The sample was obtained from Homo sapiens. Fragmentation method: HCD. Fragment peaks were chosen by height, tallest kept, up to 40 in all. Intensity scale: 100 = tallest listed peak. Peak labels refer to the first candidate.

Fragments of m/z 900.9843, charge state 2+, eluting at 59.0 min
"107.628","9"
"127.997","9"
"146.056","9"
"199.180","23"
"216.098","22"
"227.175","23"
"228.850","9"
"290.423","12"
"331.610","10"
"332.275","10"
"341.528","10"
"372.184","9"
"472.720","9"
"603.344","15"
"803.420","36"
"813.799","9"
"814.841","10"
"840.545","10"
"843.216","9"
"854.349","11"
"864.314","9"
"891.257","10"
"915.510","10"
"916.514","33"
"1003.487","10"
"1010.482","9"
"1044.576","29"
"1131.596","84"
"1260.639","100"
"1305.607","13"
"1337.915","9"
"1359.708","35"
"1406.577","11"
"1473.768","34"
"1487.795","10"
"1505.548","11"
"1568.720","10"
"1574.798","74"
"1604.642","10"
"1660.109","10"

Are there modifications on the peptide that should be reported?
No reportable modification.

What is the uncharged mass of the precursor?
Subtract 1.00728 from the m/z and multiply the result by 2: 1799.954 Da.

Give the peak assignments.
y5 at 603.34, y7 at 803.42, y8 at 916.51, y10 at 1131.60, y11 at 1260.64, y12 at 1359.71, y14 at 1574.80, b2 at 227.18, a2 at 199.18, int TN at 216.10

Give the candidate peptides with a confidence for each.
LITNVESQLAEIRSDL
Est. probability: 99%

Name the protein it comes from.
Keratin, type I cuticular Ha1 (KRT31, Q15323), residues 317 to 332; number of other genes with the same peptide: 2.